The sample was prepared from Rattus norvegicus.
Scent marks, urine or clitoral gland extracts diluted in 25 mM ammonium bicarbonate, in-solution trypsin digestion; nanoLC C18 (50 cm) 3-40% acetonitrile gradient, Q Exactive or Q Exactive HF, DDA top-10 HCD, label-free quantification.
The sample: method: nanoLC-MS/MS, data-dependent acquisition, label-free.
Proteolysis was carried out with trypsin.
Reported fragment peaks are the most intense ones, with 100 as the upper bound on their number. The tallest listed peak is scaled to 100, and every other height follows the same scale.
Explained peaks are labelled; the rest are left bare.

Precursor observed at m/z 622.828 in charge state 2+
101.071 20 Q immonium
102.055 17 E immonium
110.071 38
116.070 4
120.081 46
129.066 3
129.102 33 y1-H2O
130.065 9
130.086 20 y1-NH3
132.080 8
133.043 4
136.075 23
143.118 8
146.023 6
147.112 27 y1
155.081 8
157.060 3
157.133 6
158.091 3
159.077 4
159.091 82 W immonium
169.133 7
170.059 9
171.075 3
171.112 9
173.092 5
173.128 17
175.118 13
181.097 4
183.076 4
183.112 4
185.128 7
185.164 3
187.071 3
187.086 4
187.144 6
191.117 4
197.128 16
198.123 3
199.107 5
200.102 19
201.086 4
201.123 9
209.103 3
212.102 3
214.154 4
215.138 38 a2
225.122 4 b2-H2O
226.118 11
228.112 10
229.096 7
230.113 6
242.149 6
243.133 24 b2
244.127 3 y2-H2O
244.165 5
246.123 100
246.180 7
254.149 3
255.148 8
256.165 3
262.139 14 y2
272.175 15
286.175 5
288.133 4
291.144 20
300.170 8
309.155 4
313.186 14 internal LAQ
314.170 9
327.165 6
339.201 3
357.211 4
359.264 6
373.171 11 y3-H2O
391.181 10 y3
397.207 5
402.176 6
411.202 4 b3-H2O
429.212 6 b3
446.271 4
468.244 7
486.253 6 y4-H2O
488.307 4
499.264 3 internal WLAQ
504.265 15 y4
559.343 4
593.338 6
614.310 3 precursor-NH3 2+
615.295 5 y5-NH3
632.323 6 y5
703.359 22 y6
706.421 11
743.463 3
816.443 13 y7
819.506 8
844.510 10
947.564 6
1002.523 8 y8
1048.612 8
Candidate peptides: {"LEWLAQIEDK": "confident, 99%"}
Formula: C57H89N13O18; Theoretical neutral mass: 1243.6449 Da; Matched intensity: 38%; Protein: Ig-like domain-containing protein (A0ABK0M355); Protein's organism: Rattus norvegicus; Measured neutral mass: 1243.641 Da; Stretches of unproven order: L1-E2